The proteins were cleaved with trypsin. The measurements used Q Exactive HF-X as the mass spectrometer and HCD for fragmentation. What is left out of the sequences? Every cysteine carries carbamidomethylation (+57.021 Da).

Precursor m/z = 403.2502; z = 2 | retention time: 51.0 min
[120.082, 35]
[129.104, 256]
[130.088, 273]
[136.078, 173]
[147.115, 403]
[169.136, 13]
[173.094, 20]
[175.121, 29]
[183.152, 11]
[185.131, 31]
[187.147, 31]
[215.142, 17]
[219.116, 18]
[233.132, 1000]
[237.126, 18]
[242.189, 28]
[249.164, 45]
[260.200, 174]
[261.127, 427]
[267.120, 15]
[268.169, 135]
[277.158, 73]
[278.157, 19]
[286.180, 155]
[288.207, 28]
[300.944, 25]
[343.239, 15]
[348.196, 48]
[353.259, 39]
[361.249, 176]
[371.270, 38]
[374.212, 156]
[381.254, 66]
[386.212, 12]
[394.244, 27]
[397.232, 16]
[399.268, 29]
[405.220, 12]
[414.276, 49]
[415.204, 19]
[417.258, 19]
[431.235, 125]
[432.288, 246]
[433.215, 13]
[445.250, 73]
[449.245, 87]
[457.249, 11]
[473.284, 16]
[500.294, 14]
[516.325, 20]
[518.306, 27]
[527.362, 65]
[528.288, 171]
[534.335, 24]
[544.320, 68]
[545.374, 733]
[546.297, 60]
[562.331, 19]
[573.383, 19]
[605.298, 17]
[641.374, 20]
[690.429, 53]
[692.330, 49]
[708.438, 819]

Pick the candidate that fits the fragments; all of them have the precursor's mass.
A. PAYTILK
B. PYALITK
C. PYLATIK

C fits best. b and y ions matched to peaks: 5 for A, 6 for B and 10 for C.

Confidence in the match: 99%
Matched peaks: 147.115 (y1 +K) | 260.200 (y2 +I) | 361.249 (y3 +T) | 432.288 (y4 +A) | 545.374 (y5 +L) | 708.438 (y6 +Y) | 261.127 (b2 +PY) | 374.212 (b3 +L) | 445.250 (b4 +A) | 546.297 (b5 +T) | 129.104 (y1-18) | 130.088 (y1-17) | 242.189 (y2-18) | 343.239 (y3-18) | 414.276 (y4-18) | 527.362 (y5-18) | 690.429 (y6-18) | 528.288 (b5-18) | 641.374 (b6-18) | 233.132 (a2) | 417.258 (a4) | 518.306 (a5) | 394.244 (precursor-18(2+)) | 173.094 (internal-AT) | 185.131 (internal-LA) | 187.147 (internal-TI-28) | 215.142 (internal-TI) | 249.164 (internal-YL-28) | 268.169 (internal-LAT-18) | 277.158 (internal-YL) | 286.180 (internal-LAT) | 348.196 (internal-YLA) | 399.268 (internal-LATI) | 449.245 (internal-YLAT) | 136.078 (immonium Y)